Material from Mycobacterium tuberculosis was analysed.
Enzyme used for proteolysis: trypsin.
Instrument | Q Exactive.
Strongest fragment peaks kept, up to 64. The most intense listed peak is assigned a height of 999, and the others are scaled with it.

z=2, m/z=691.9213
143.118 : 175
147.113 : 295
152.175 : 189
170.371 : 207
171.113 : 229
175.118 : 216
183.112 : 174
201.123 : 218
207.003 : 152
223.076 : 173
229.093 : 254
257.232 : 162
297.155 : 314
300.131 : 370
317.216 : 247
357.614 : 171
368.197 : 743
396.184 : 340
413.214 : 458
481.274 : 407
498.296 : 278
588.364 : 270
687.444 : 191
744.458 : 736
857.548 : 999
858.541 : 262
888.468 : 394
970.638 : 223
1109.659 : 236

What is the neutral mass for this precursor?
With 1.00728 as the proton mass, (m/z − 1.00728) × 2 = 1381.828 Da.

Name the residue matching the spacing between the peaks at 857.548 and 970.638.
The peaks are 113.090 apart, matching leucine or isoleucine (L/I) with residue mass 113.084.

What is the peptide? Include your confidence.
LGGNAILGVSLAVAK, confident, 99%

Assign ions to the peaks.
ion	m/z
y9	857.55
y8	744.46
b5	413.21
internal GGNA	300.13
b5-NH3	396.18
y1	147.11
y6	588.36
internal GGN	229.09
y3	317.22
b2	171.11
y10	970.64
y2-NH3	201.12
y7	687.44
a2	143.12

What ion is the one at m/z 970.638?
m/z 970.638, ion y10, the last 10 residues (ILGVSLAVAK), charge 1+.

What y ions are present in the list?
y1, y3, y6, y7, y8, y9 and y10.

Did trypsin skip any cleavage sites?
It has none.